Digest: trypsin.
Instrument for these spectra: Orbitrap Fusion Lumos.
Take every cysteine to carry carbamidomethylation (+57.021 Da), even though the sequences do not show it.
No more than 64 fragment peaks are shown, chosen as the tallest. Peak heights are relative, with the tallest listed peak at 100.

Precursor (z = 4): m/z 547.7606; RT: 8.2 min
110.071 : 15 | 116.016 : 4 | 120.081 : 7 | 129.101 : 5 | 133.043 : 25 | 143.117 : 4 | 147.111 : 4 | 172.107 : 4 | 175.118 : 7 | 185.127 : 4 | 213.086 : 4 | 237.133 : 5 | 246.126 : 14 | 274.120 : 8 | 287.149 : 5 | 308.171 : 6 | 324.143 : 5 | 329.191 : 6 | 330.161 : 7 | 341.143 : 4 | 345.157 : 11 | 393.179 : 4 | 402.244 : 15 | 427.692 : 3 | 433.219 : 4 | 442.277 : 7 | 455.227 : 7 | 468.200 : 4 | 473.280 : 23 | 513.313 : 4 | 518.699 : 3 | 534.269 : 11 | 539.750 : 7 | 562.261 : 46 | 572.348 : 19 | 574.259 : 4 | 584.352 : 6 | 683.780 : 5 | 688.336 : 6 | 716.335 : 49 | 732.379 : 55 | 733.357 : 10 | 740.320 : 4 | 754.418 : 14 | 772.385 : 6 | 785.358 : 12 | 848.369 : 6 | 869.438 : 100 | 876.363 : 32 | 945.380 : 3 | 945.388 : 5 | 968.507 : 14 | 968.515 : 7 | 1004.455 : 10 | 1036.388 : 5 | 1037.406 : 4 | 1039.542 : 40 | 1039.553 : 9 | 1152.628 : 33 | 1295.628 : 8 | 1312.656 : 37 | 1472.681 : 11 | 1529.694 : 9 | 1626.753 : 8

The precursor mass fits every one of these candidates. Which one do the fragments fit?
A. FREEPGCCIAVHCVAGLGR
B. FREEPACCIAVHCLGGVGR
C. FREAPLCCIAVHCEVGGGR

The answer is A, FREEPGCCIAVHCVAGLGR. How many b and y ions does each candidate match? 20 for A, 6 for B and 3 for C.

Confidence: firm
Explained peaks: 110.071 [imm H]; 120.081 [imm F]; 133.043 [imm C(cam)]; 175.118 [y1]; 185.127 [internal IA]; 237.133 [internal VH]; 246.126 [internal CI-CO]; 274.120 [internal CI]; 287.149 [b2-NH3]; 308.171 [internal AVH]; 330.161 [b5^2+]; 345.157 [internal CIA]; 402.244 [y4]; 433.219 [b3]; 468.200 [internal AVHC]; 473.280 [y5]; 518.699 [b8^2+]; 562.261 [b4]; 572.348 [y6]; 688.336 [a6]; 716.335 [b6]; 732.379 [y7]; 848.369 [a7]; 869.438 [y8]; 876.363 [b7]; 968.507 [y9]; 1036.388 [b8]; 1039.542 [y10]; 1152.628 [y11]; 1295.628 [y12-NH3]; 1312.656 [y12]; 1472.681 [y13]; 1529.694 [y14]; 1626.753 [y15]